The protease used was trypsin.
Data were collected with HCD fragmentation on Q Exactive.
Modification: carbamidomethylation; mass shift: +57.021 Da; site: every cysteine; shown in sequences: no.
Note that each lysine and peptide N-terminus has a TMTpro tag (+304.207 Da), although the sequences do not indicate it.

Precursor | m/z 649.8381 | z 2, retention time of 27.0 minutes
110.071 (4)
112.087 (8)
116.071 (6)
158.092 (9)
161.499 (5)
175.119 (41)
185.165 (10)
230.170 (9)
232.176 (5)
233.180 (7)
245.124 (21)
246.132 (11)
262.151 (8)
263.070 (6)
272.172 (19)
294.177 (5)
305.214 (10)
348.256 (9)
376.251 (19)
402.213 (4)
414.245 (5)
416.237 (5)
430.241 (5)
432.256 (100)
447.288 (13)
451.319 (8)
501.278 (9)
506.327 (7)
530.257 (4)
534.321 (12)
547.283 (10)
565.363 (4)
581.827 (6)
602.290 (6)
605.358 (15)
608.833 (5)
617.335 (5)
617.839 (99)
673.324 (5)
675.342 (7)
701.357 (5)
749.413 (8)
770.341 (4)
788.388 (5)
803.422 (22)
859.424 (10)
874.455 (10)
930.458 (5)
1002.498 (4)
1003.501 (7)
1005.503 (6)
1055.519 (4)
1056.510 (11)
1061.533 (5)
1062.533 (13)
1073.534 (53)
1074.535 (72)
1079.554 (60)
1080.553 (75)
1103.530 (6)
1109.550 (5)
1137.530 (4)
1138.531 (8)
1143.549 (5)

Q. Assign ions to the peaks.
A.
112.09	imm R-NH3
158.09	y1-NH3
175.12	y1
245.12	y2-NH3
262.15	y2
305.21	whole tag
348.26	a1
376.25	b1
414.25	y4-H2O
432.26	y4
447.29	b2
506.33	a3
530.26	y5-NH3
534.32	b3
547.28	y5
605.36	b4
617.84	parent-CH4SO++
701.36	y7-CH4SO
788.39	y8-CH4SO
803.42	b6-CH4SO
859.42	y9-CH4SO
874.46	b7-CH4SO

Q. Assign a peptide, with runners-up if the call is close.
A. AASAM(ox)DAVSR - very strong

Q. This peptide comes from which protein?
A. Serine/threonine-protein phosphatase 6 regulatory subunit 2 (PPP6R2, O75170), residues 837 to 846.

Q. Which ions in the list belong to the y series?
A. y1, y2, y4 and y5.

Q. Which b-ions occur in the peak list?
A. b1, b2, b3 and b4.